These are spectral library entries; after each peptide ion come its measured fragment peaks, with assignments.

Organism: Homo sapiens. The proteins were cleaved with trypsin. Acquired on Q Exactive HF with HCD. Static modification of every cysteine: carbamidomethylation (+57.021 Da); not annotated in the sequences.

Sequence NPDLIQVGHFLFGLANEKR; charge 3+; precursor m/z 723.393
120.081 33 imm(F)
129.102 15
130.065 8
130.086 5
136.076 30
147.113 15
159.092 6
159.113 6
173.129 5
175.119 11 y1
178.053 11
185.165 100
195.077 5 b2-NH3
201.123 7
202.082 6
205.574 6
210.026 12
212.103 9 b2
213.087 7
213.160 32
228.134 5
233.165 38
235.144 5
261.160 32
277.115 4
278.114 5
279.134 6
298.107 10
303.213 5 y2
316.166 5
320.139 6
330.181 52
348.192 23
360.155 8
369.144 12
389.182 15
401.254 7
429.249 10
459.223 12
484.172 5
488.252 7
523.183 6
541.192 56
617.336 7 y5
631.270 12
640.260 12
694.876 6 y12++
702.311 7
744.408 5 y13++
745.351 8
787.330 7
787.443 12 y7
799.436 6 y14-H2O++
799.929 7 y14-NH3++
808.936 5
809.454 6
813.507 5
864.979 10 y15++
922.023 7
934.513 13 y8
977.902 5
999.408 56
1047.600 8 y9
1194.667 6 y10
Probability correct: 99%

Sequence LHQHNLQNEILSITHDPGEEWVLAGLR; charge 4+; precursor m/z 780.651
120.081 62
129.102 40
130.065 28
130.086 12
136.076 22
147.113 29
159.092 92 imm(W)
163.072 19
175.119 24 y1
178.053 15
185.165 74 int(VL-CO)
199.181 20
200.140 31 int(NL-CO)
201.123 14 int(LS)
202.082 15
210.025 24
213.160 36 int(VL)
219.149 17
226.119 23
228.135 24 int(NL)
244.093 15 int(NE)
251.151 27 b2
253.093 16 int(HD)
261.123 14
304.005 12
315.659 21 b5++
343.162 15
345.225 27 y3
354.141 17 int(THD)
357.177 18 int(NEI)
389.182 52
416.262 49 y4
425.187 13
436.230 17 b7++
488.250 19
493.252 27 b8++
529.346 100 y5
543.776 17
549.262 19 b9-NH3++
554.258 14
557.773 89 b9++
575.286 12
584.228 13
584.725 18
614.315 23 b10++
622.741 14
628.414 49 y6
630.312 13 b5
667.342 23
670.356 13
739.875 14 y13++
743.395 16 b6
802.410 12
814.493 25 y7
871.451 17 b7
890.458 28 y16++
946.998 35 y17++
961.502 12
964.472 27
1114.542 17 b9
1153.562 38 b20++
1226.654 76 y11
1246.608 14 b21++
1341.687 17 y12
Probability correct: 90%

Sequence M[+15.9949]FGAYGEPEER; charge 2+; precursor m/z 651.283
120.081 34 imm(F)
129.102 52
130.086 36
133.043 10
136.076 29 imm(Y)
143.082 6
147.113 40
148.060 6
149.045 9
158.092 7 y1-NH3
160.043 17
161.026 9
166.061 30
167.055 16
175.119 45 y1
178.053 100
180.049 6
201.123 8
203.103 7
209.140 11
210.025 48
218.150 9
220.108 16
221.084 8
225.043 16
227.175 6
229.118 13
231.097 9
231.113 8 b2-CH4SO
237.135 42
239.095 23
244.064 8
246.079 8
262.057 6
267.117 12 a2
285.010 11
295.111 9 b2
295.129 7
299.062 11
306.159 9
331.234 8
333.177 6
341.017 11
352.133 8 b3
355.070 33
358.160 11
359.028 94
394.716 7
418.995 8
429.088 24
458.199 7
460.288 9
530.257 13 y4
559.355 6
581.212 9
587.325 26
588.346 11
630.357 6
660.403 13
716.320 10 y6
818.437 9
879.385 12 y7
1007.444 12 y9
1113.446 6
Probability correct: 90%